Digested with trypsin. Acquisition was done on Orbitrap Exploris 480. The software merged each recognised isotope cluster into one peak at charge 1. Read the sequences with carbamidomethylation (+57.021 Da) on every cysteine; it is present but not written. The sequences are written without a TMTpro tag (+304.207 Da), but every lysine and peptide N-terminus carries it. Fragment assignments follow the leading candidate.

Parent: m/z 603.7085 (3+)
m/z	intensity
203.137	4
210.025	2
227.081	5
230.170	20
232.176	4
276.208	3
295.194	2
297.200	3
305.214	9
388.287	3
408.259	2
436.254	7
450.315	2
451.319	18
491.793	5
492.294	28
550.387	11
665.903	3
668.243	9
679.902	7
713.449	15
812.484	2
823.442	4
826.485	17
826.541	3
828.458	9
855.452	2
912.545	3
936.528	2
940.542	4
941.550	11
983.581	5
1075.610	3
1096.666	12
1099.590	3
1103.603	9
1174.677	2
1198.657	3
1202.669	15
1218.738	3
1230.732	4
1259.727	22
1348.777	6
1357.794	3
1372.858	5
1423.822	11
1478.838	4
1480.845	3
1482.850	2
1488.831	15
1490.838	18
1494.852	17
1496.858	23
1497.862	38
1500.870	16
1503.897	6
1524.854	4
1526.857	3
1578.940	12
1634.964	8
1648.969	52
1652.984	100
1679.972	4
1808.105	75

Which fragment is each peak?
m/z 305.214: intact tag
m/z 408.259: a1+
m/z 436.254: b1+
m/z 451.319: y1+
m/z 492.294: b3++
m/z 550.387: y2+
m/z 679.902: b6++
m/z 713.449: y3+
m/z 826.541: y4+
m/z 983.581: b3+
m/z 1096.666: b4+
m/z 1259.727: b5+

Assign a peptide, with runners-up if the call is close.
MKDIYVK
Assignment confidence: very high, 99%

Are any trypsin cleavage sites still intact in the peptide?
Missed sites: 1, after K2.

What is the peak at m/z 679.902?
For m/z 679.902, the assignment is b6++: the first 6 residues (MKDIYV), charge 2+.